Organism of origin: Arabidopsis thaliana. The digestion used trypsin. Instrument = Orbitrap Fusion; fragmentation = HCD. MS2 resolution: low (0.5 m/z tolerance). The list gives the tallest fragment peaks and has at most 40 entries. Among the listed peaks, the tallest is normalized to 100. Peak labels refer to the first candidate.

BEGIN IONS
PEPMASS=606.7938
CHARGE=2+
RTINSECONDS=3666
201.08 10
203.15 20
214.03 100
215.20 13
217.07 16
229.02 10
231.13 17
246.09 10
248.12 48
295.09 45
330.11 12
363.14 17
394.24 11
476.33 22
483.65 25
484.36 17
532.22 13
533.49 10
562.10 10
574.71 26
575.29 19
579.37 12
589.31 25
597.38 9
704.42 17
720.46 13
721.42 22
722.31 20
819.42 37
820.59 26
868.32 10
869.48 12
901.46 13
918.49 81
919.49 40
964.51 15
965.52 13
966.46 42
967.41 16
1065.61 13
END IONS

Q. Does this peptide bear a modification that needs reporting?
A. Yes. What should be reported: oxidation on M2.

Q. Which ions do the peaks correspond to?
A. [(248.12, "y2"), (363.14, "y3"), (476.33, "y4"), (589.31, "y5"), (704.42, "y6"), (819.42, "y7"), (918.49, "y8"), (1065.61, "y9"), (533.49, "y9²⁺"), (295.09, "b2"), (394.24, "b3"), (231.13, "y2-NH3"), (901.46, "y8-NH3"), (919.49, "y8 iso1")]

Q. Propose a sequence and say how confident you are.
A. FM[Oxidation]VDDILDTK
ID confidence: high, 99%